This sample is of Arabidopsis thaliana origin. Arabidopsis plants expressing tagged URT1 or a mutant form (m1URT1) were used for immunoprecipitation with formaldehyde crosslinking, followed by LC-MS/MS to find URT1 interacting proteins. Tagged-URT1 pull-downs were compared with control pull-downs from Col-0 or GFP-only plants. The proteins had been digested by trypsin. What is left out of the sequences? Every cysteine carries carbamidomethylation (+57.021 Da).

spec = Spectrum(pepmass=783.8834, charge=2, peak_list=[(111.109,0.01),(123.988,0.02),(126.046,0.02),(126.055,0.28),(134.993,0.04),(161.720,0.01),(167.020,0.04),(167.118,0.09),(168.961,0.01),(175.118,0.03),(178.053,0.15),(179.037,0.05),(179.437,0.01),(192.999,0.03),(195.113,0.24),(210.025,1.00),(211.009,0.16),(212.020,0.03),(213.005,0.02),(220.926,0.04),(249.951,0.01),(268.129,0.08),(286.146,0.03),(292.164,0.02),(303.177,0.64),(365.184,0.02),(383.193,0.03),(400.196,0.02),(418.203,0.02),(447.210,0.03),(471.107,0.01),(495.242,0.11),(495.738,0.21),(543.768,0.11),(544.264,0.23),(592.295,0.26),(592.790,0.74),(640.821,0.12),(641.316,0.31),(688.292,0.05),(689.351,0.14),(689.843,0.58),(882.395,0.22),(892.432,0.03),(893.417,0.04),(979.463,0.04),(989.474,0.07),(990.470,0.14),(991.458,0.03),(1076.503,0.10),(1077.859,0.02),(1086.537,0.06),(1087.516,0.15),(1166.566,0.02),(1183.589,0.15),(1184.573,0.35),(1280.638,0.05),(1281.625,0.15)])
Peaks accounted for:
y1+ +R: 175.118
y2+ +Q: 303.177
y3+ +N(+0.98): 418.203
y8+: 893.417
y8++: 447.210
y9+ +P: 990.470
y9++: 495.738
y10+ +P: 1087.516
y10++: 544.264
y11+ +P: 1184.573
y11++: 592.790
y12+ +P: 1281.625
y12++: 641.316
y13++ +P: 689.843
b4+: 383.193
y3-H2O+: 400.196
y11-H2O+: 1166.566
b3-H2O+: 268.129
b4-H2O+: 365.184
PP-CO internal: 167.118
PP internal: 195.113
PPP internal: 292.164
Putative IDs:
1. STPPPPPPGFSSN(+0.98)QR (secure)
Molecular formula: C69H103N19O23
Calculated monoisotopic mass: 1565.7474 Da
Backbone bonds with an ion: 9 of 14
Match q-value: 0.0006